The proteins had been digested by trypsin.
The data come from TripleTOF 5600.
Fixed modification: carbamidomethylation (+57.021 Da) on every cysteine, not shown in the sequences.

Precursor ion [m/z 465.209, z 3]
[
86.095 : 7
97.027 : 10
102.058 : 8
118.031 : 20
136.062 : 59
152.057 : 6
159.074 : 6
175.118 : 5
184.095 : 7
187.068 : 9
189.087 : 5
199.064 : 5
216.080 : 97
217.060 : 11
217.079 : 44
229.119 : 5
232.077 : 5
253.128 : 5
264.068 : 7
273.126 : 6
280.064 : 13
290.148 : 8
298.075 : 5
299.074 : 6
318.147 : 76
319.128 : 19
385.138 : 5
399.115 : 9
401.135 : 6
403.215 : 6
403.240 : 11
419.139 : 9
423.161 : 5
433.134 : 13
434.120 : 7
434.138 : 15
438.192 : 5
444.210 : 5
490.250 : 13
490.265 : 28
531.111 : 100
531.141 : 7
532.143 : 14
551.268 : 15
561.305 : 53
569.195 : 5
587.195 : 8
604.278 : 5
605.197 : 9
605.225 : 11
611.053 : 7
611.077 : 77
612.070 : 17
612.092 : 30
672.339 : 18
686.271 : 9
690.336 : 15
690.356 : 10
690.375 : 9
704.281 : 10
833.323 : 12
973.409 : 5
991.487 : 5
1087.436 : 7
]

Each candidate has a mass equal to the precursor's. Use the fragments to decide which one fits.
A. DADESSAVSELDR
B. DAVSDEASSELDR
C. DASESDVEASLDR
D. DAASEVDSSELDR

It is C, DASESDVEASLDR. Count the b and y ions that match: 5 for A, 4 for B, 11 for C and 4 for D.

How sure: high
Marked peaks: 175.118 y1 +R | 290.148 y2 +D | 403.240 y3 +L | 490.265 y4 +S | 561.305 y5 +A | 690.336 y6 +E | 991.487 y9 +SDV | 604.278 y11 2+ +SE | 187.068 b2 +DA | 605.197 b6 | 704.281 b7 +V | 833.323 b8 +E | 672.339 y6-H2O | 444.210 y8-NH3 2+ | 385.138 b4-H2O | 587.195 b6-H2O | 686.271 b7-H2O | 159.074 a2 | 86.095 L/I immonium